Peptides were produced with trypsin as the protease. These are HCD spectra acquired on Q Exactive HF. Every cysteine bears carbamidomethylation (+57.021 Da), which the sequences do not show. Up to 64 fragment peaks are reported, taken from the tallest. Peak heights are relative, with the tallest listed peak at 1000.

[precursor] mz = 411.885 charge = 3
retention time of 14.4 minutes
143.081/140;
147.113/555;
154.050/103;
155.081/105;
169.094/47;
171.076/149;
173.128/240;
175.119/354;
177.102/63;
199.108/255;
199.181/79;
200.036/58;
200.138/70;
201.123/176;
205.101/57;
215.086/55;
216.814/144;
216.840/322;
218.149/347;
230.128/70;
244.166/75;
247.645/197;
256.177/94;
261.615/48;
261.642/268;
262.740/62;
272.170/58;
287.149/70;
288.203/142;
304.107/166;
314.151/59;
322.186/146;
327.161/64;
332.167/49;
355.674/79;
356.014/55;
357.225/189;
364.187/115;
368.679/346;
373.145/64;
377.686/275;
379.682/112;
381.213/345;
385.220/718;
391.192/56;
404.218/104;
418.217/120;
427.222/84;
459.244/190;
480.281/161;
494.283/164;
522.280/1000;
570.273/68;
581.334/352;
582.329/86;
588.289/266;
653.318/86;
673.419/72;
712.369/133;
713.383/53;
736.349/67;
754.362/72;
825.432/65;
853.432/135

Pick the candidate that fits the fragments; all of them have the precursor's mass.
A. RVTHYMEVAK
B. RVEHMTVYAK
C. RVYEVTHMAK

Best fit: B
Matches (b and y ions) = 6 for A, 16 for B and 3 for C.

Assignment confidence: 99%
Peak labels: 147.113: y1, 200.138: y2-H2O, 201.123: y2-NH3, 218.149: y2, 256.177: b2, 261.642: b4^2, 327.161: b5^2, 357.225: a3, 364.187: y3-NH3, 368.679: b6-H2O^2, 377.686: b6^2, 381.213: y3, 385.220: b3, 418.217: b7-H2O^2, 427.222: b7^2, 480.281: y4, 494.283: a4, 522.280: b4, 581.334: y5, 653.318: b5, 712.369: y6, 736.349: b6-H2O, 754.362: b6, 853.432: b7